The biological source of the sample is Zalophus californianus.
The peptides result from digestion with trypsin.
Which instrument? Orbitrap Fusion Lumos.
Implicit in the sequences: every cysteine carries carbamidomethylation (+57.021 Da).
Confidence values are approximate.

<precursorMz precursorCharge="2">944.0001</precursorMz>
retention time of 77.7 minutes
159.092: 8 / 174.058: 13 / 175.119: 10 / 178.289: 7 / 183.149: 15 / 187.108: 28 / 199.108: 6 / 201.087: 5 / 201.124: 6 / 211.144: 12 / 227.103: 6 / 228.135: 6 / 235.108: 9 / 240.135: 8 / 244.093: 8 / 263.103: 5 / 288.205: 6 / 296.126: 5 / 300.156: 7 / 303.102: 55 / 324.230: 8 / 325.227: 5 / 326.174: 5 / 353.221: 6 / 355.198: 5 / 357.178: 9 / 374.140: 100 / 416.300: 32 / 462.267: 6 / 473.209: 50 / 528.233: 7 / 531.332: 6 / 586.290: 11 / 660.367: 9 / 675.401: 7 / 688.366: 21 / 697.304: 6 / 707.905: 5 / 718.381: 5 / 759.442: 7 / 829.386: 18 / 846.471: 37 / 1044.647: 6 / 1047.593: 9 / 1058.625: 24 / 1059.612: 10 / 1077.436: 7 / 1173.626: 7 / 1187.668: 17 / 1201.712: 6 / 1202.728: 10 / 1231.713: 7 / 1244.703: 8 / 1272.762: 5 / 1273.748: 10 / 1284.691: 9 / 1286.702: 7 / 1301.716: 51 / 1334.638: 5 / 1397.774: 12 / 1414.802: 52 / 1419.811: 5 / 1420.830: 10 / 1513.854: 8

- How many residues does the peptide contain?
  16 residues in total.

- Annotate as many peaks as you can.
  {"174.058": "b1", "187.108": "int. VS", "201.087": "int. EA", "228.135": "int. LN", "244.093": "int. NE", "300.156": "int. EAV", "303.102": "b2", "357.178": "int. LNE", "374.140": "b3", "416.300": "y3", "473.209": "b4", "531.332": "y4", "586.290": "b5", "660.367": "y5", "707.905": "y12^2", "759.442": "y6", "829.386": "b7", "846.471": "y7", "1058.625": "y9", "1187.668": "y10", "1284.691": "y11-NH3", "1301.716": "y11", "1397.774": "y12-NH3", "1414.802": "y12", "1513.854": "y13"}

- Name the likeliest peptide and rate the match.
  [Acetyl]-MEAVLNELVSVEDLRK 99%

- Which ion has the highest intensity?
  m/z 374.140 corresponds to b3, i.e. the first 3 residues (MEA), charge 1+.

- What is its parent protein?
  Mitochondrial fission 1 protein (FIS1, A0A6J2EFT0), residues 1 to 16.